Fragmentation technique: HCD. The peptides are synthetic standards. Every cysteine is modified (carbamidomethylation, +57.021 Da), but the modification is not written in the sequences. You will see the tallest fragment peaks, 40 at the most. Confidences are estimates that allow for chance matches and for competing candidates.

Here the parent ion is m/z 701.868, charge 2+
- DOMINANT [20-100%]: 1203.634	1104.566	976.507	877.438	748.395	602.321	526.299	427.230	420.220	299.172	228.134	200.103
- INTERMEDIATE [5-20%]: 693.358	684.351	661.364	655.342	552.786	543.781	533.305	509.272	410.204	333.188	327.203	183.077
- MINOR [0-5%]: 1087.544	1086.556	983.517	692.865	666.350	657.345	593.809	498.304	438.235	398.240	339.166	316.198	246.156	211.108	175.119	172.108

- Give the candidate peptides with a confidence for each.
  AQVQVESQLSSAR
Posterior probability: 0.99

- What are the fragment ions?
  a2 = 172.108, y1 = 175.119, b2-NH3 = 183.077, b2 = 200.103, QV internal = 228.134, y2 = 246.156, b3 = 299.172, VQV internal = 327.203, y3 = 333.188, b4-NH3 = 410.204, y4 = 420.220, b4 = 427.230, a5 = 498.304, b5-NH3 = 509.272, b5 = 526.299, y5 = 533.305, y10-H2O 2+ = 543.781, y10 2+ = 552.786, y11-NH3 2+ = 593.809, y11 2+ = 602.321, b6 = 655.342, y12-H2O 2+ = 657.345, y6 = 661.364, y12 2+ = 666.350, parent-H2O 2+ = 692.865, parent-NH3 2+ = 693.358, y7 = 748.395, y8 = 877.438, y9 = 976.507, b9 = 983.517, y10-H2O = 1086.556, y10-NH3 = 1087.544, y10 = 1104.566, y11 = 1203.634

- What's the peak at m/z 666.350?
  That's y12 2+ at m/z 666.350, in other words the last 12 residues (QVQVESQLSSAR), charge 2+.

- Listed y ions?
  y1, y2, y3, y4, y5, y6, y7, y8, y9, y10, y11 and y12.

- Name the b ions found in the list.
  b2, b3, b4, b5, b6 and b9.